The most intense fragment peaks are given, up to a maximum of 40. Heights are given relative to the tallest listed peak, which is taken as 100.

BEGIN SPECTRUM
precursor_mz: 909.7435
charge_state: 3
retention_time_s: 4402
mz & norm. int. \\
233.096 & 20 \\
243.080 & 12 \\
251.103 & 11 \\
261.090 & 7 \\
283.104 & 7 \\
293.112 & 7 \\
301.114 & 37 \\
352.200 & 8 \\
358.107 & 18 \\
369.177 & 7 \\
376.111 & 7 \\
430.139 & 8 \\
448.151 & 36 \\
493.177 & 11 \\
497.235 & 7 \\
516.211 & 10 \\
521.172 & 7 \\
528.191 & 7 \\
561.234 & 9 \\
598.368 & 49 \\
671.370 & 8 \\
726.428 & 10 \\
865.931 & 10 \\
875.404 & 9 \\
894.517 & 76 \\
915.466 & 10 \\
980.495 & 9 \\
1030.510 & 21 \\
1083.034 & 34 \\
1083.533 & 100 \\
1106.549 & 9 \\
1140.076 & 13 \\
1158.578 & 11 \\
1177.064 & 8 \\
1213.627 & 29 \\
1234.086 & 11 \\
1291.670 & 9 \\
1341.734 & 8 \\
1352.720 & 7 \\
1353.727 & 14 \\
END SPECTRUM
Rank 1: EMDYETEVEMEKGFDPAQPLNVR (prob. 0.90)
Elemental formula: C117H179N29O42S2
Monoisotopic mass: 2726.2204 Da
Error: -4.3 ppm
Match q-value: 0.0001
Neutral mass: 2726.209 Da
Residues the ladder does not order: E1-M2, D3-E5, T6-E7, E9-E11, G13-D15, P16-A17, P19-R23
Ions assigned: 233.10 (a2), 243.08 (b2-H2O), 261.09 (b2), 293.11 (YE internal), 358.11 (b3-H2O), 521.17 (b4-H2O), 598.37 (y5), 671.37 (y12^2+), 726.43 (y6), 865.93 (y15^2+), 894.52 (y8), 915.47 (y16^2+), 1030.51 (y18^2+), 1213.63 (y11), 1234.09 (y21^2+), 1341.73 (y12)
Likely also present: DGQM[Oxidation]LPGEDEPLHALVTANTMENVK/3 at m/z 909.10, with 301.11 (b3), 448.15 (b4), 561.23 (b5), 1106.55 (y10)

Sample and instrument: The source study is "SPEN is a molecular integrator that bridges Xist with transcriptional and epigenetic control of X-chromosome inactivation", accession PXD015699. Taxon: Mus musculus. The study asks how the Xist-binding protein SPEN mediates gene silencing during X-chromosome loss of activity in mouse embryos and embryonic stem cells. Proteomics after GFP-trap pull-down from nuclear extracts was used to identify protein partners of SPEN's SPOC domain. Conditions of this sample: material: nuclear extract; extract: GFP-trap immunoprecipitate. Cleaved with trypsin. Instrument = Q Exactive HF-X; fragmentation = HCD.